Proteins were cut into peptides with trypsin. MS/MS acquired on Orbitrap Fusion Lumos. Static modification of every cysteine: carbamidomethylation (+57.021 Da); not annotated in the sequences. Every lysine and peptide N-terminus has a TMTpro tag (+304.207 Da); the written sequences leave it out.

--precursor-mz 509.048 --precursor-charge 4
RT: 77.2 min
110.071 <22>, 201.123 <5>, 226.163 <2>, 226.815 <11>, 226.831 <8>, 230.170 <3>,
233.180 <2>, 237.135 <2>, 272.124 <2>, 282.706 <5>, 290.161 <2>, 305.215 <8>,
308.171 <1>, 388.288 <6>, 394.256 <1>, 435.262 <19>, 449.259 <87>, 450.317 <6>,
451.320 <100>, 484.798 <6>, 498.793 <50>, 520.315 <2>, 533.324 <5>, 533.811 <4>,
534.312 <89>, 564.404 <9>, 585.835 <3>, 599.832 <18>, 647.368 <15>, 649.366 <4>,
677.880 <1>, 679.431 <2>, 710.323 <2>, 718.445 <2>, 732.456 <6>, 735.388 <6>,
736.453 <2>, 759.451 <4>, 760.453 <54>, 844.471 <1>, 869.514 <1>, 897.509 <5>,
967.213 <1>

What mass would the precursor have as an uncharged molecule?
Take the m/z, subtract 1.00728, multiply what remains by 4, and you get 2032.163 Da.

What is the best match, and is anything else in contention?
LDNLHVAMVGDLK
Conf.: 99%

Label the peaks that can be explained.
451.320,y1
534.312,b7^2+
449.259,b5^2+
760.453,b4
498.793,b6^2+
110.071,immonium H
599.832,b8^2+
647.368,b3
564.404,y2
305.215,intact tag
735.388,b11^2+
732.456,a4
533.324,b2
282.706,y2^2+
897.509,b5
649.366,b9^2+
718.445,y4-H2O
272.124,internal VGD
736.453,y4
679.431,y3
226.163,y1^2+
237.135,internal HV
869.514,a5
308.171,internal HVA
677.880,b10^2+

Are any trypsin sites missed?
The peptide contains none.

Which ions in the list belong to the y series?
y1, y2, y3 and y4.

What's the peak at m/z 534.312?
m/z 534.312 is labelled b7^2+, which refers to the first 7 residues (LDNLHVA), charge 2+.